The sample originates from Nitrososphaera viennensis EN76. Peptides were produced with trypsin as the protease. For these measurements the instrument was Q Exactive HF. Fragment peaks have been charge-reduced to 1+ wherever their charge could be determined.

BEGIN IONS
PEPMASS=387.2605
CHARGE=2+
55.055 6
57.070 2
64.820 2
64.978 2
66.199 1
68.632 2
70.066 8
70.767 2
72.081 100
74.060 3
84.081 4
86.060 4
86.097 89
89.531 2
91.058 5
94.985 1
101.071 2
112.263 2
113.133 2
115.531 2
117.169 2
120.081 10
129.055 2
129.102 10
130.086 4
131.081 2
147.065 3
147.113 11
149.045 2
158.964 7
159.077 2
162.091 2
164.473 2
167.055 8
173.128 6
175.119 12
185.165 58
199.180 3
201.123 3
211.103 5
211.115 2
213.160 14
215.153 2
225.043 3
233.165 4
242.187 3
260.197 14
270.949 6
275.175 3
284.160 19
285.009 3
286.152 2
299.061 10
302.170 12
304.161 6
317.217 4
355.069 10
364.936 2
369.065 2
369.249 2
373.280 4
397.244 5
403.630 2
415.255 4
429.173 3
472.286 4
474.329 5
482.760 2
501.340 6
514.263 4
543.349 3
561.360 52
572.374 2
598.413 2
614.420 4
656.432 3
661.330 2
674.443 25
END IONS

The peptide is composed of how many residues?
7 amino acid residues.

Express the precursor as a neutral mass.
772.506 Da [(m/z − 1.00728) × 2].

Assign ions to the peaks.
{"y1 +K": 147.11, "y2 +L": 260.20, "y3 +L": 373.28, "y4 +T": 474.33, "y5 +S": 561.36, "y6 +L": 674.44, "b2 +VL": 213.16, "y1-H2O": 129.10, "y1-NH3": 130.09, "y2-H2O": 242.19, "y5-H2O": 543.35, "y6-H2O": 656.43, "a2": 185.17, "LS-CO internal": 173.13, "LS internal": 201.12, "LST-H2O internal": 284.16, "LST internal": 302.17, "LSTL internal": 415.26, "V immonium": 72.08, "T immonium": 74.06, "K-NH3 immonium": 84.08, "L/I immonium": 86.10}

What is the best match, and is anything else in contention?
VLSTLLK (confidence 99%)

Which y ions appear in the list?
y1, y2, y3, y4, y5 and y6.

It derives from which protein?
Putative CRISPR-associated exonuclease, Cas4 family (NVIE_027860, A0A060HNL8), residues 166 to 172.

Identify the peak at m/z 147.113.
mz=147.113; ion=y1; description=the last residue (K), charge 1+